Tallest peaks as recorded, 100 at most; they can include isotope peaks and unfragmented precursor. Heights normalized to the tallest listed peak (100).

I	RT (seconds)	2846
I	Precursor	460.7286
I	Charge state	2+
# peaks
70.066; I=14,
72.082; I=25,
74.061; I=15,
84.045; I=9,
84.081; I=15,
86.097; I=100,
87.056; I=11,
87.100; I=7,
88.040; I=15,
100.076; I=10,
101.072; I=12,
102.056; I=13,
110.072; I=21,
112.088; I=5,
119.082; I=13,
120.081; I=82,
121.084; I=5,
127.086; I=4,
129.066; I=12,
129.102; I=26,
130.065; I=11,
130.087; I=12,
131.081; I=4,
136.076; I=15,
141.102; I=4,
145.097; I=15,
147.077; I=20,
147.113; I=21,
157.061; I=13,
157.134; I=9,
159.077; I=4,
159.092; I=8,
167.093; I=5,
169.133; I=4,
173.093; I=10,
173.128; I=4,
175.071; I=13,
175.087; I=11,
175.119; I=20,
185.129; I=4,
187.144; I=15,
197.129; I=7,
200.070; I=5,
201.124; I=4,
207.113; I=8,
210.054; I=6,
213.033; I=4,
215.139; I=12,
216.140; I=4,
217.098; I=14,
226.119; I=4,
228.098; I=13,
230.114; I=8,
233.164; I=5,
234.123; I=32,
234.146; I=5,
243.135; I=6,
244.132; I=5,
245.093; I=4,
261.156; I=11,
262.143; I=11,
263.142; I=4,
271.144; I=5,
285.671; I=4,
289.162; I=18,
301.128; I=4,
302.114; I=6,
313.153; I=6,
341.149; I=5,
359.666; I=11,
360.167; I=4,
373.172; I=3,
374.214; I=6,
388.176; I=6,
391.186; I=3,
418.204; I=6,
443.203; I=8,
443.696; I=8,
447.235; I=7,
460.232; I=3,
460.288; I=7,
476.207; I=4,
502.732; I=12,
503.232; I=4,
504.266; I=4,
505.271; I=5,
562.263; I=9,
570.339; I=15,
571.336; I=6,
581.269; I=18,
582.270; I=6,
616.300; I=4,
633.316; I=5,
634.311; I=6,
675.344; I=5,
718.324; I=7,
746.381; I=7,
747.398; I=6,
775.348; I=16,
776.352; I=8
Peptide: SSAIDWNK
ID confidence: 99%
PTMs: none | Molecular formula: C40H61N11O14 | Precursor error: +2.9 ppm | Share of listed intensity explained: 29% | Stretches of unproven order: none
Fragment annotation: 84.081 imm. K-NH3; 86.097 imm. L/I; 87.056 imm. N; 87.100 imm. L/I iso1; 88.040 imm. D; 129.102 y1-H2O; 130.087 y1-NH3; 147.077 a2; 147.113 y1; 157.061 b2-H2O; 159.092 imm. W; 175.071 b2; 228.098 b3-H2O; 244.132 y2-NH3; 261.156 y2; 447.235 y3; 562.263 y4; 675.344 y5; 746.381 y6
Another precursor seems to contribute: NFITQGHYENR (3+), giving 175.119 y1; 289.162 y2; 418.204 y3; 581.269 y4; 718.324 y5; 775.348 y6

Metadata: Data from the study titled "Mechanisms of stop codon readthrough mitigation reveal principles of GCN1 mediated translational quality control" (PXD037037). Species listed for the study: Caenorhabditis elegans and Homo sapiens. The proteins were cleaved with trypsin. Acquired on Q Exactive HF with HCD.